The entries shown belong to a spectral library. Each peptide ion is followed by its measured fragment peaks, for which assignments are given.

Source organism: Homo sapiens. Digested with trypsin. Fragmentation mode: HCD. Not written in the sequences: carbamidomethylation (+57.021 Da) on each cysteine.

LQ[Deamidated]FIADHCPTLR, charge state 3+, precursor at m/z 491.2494
185.165	29	?
197.129	7	?
200.139	18	?
201.124	20	?
215.139	100	a2+
233.164	62	internal FI-CO
242.113	6	?
243.134	71	b2+
246.124	7	?
249.123	23	internal Q[Deamidated]F-CO
253.093	8	internal DH
261.159	22	internal FI
267.115	9	?
277.119	24	internal Q[Deamidated]F
324.130	7	internal ADH
330.652	30	?
361.181	39	?
382.703	6	?
389.250	6	y3+
390.205	18	b3+
392.198	45	y6++
394.178	7	?
406.262	6	?
426.214	9	?
442.763	36	?
449.712	18	y7++
463.288	28	?
476.223	33	y8-H2O++
485.231	69	y8++
486.304	95	y4+
489.304	7	?
497.319	57	?
532.766	6	y9-H2O++
539.776	20	?
541.774	67	y9++
556.288	6	?
557.307	8	?
563.239	35	?
569.377	20	?
578.314	49	?
582.412	39	?
589.311	9	?
610.400	69	?
611.403	73	?
615.309	81	y10++
617.361	10	?
646.336	76	y5+
650.372	7	?
660.295	52	?
670.824	27	y11-H2O++
679.831	10	y11++
680.331	36	?
695.495	7	?
724.488	7	?
744.308	9	?
747.318	40	?
748.330	43	?
764.396	23	?
770.452	72	?
783.393	79	y6+
811.519	9	?
851.424	22	?
898.417	42	y7+
969.458	78	y8+
Estimated confidence: 0.99

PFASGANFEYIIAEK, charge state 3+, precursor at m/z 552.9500
120.081	100	F immonium
129.102	12	y1-H2O+
130.086	6	y1-NH3+
133.086	6	?
136.075	35	Y immonium
147.112	14	y1+
185.128	4	internal IA
189.086	7	?
199.180	5	?
217.078	8	?
217.097	6	?
217.133	12	a2+
221.127	6	?
233.164	10	?
234.124	5	?
245.091	5	?
245.128	12	b2+
249.123	10	internal FE-CO
249.159	12	internal YI-CO
258.142	11	y2-H2O+
261.159	10	?
266.131	4	?
276.154	12	y2+
277.117	10	internal FE
277.154	14	internal YI
288.134	5	?
293.111	4	internal EY
314.172	5	internal IAE
316.165	18	b3+
347.192	45	y3+
388.181	5	?
389.180	5	?
390.237	5	internal YII
396.686	5	?
403.197	7	b4+
406.198	5	internal EYI
442.212	7	?
454.972	11	?
460.216	19	b5+
460.275	49	y4+
477.236	5	?
503.268	6	?
513.246	6	b6-H2O+
531.255	25	b6+
549.313	7	?
573.359	39	y5+
619.307	9	y11-NH3++
627.290	6	b7-H2O+
628.271	32	b7-NH3+
645.296	35	b7+
662.397	8	?
736.421	93	y6+
775.338	6	b8-NH3+
777.421	15	?
787.883	4	?
792.367	12	b8+
845.479	7	?
847.453	12	y7-H2O+
865.463	34	y7+
890.504	12	?
904.388	8	b9-NH3+
921.404	9	b9+
1012.526	7	y8+
1067.448	4	b10-NH3+
Estimated confidence: 0.90

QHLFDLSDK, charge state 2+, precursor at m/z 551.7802
101.071	9	a1+
102.055	10	?
104.071	6	?
110.071	27	H immonium
120.081	47	F immonium
122.081	6	?
129.102	52	y1-H2O+
130.086	34	y1-NH3+
133.064	5	?
136.075	11	?
143.118	8	?
147.113	49	y1+
149.027	5	?
155.081	7	?
166.052	30	?
173.092	9	?
176.081	10	?
201.123	12	internal LS
204.134	11	?
217.136	14	?
219.149	18	?
220.119	24	?
221.103	42	?
226.118	8	?
229.121	5	?
244.129	5	y2-H2O+
246.133	5	?
248.114	32	b2-H2O+
249.098	100	b2-NH3+
260.196	14	?
262.140	23	y2+
265.122	8	?
311.135	5	?
338.165	16	?
349.172	26	y3+
361.197	8	b3-H2O+
362.182	23	b3-NH3+
376.186	14	internal LFD
379.208	6	b3+
411.699	11	?
462.255	30	y4+
487.751	15	y8++
512.249	6	?
534.263	7	?
542.774	50	prec-H2O++
577.281	17	y5+
614.819	13	?
623.293	18	b5-H2O+
624.281	26	b5-NH3+
671.837	9	?
675.319	5	?
676.284	11	?
676.405	10	?
703.831	5	?
704.337	6	?
724.350	36	y6+
795.380	6	?
823.371	14	?
837.434	44	y7+
840.395	6	?
856.418	5	?
938.423	6	?
939.446	8	?
969.431	8	?
Estimated confidence: 0.99

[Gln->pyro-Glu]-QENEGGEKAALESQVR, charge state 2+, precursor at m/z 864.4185
129.100	15	?
129.105	7	?
175.117	14	y1+
175.124	3	?
187.069	2	internal EG
210.022	2	?
226.080	2	internal EN-H2O
240.132	6	?
241.079	3	b2+
242.111	2	?
244.090	6	internal EN
246.156	8	?
274.185	2	y2+
297.153	3	?
301.115	5	internal NEG
310.101	3	?
329.179	2	internal EKA
355.125	18	b3+
389.146	2	?
402.242	3	y3+
456.169	3	a4+
472.249	2	y4-NH3+
484.167	8	b4+
489.277	13	y4+
501.291	5	y9++
506.147	2	?
523.175	4	b5-H2O+
524.161	4	b5-NH3+
541.189	6	b5+
580.199	2	b6-H2O+
581.181	5	b6-NH3+
594.321	2	y11++
598.209	6	b6+
618.320	18	y5+
622.832	6	y12++
687.353	3	y13++
710.229	3	b7-NH3+
727.248	2	b7+
729.389	2	?
731.405	19	y6+
744.374	5	y14++
772.339	3	?
782.415	2	?
800.426	100	?
802.442	37	y7+
820.361	27	?
837.339	3	b8-H2O+
841.394	2	?
846.409	2	?
849.401	2	?
855.408	17	prec-H2O++
855.897	5	prec-NH3++
873.478	54	y8+
898.393	2	a9+
898.539	2	?
908.377	5	b9-H2O+
926.382	10	b9+
997.418	7	b10+
1001.575	18	y9+
1082.521	2	?
1130.614	5	y10+
1187.638	9	y11+
1239.557	3	b12+
1244.660	19	y12+
Estimated confidence: 0.90